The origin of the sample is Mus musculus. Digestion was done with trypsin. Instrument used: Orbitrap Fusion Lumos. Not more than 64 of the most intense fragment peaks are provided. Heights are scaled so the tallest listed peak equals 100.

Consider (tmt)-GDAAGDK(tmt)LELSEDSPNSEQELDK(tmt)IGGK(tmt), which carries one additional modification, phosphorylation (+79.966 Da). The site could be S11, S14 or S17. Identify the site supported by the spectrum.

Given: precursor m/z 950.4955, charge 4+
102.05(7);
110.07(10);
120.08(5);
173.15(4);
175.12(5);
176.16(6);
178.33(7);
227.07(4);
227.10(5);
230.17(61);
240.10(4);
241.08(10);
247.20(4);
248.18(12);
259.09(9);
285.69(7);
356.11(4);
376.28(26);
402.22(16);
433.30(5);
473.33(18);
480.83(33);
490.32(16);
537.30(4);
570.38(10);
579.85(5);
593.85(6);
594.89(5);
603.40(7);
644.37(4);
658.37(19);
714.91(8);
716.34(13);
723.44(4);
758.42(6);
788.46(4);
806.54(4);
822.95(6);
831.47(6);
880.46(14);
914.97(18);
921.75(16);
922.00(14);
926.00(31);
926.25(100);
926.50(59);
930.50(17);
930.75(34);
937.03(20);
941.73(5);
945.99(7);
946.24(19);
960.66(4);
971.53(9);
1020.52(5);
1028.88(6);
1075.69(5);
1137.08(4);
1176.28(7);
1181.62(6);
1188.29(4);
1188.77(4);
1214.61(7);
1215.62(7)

The site is S14, and the peptide is written (tmt)-GDAAGDK(tmt)LELSEDS(ph)PNSEQELDK(tmt)IGGK(tmt). The modification must be on S14, not on S11, to fit b11++ at 758.42, b12++ at 822.95 and b13++ at 880.46. Supporting ion data: y11++ at 831.47 and y13++ at 937.03. Fit: S14, not S17.

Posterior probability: 99%
Marked peaks:
376.28  y1+
433.30  y2+
490.32  y3+
603.40  y4+
960.66  y5+
480.83  y5++
1075.69  y6+
1188.77  y7+
594.89  y7++
723.44  y9++
831.47  y11++
937.03  y13++
1020.52  y14++
402.22  b2+
716.34  b6+
537.30  b7++
593.85  b8++
658.37  b9++
714.91  b10++
758.42  b11++
822.95  b12++
880.46  b13++
971.53  y14-H3PO4++
1137.08  y17-H3PO4++
914.97  b14-H3PO4++
926.00  precursor-H3PO4++++
945.99  precursor-H2O++++
946.24  precursor-NH3++++
102.05  imm(E)
230.17  tag ion
926.25  precursor-H3PO4++++ 13C
926.50  precursor-H3PO4++++ 13C2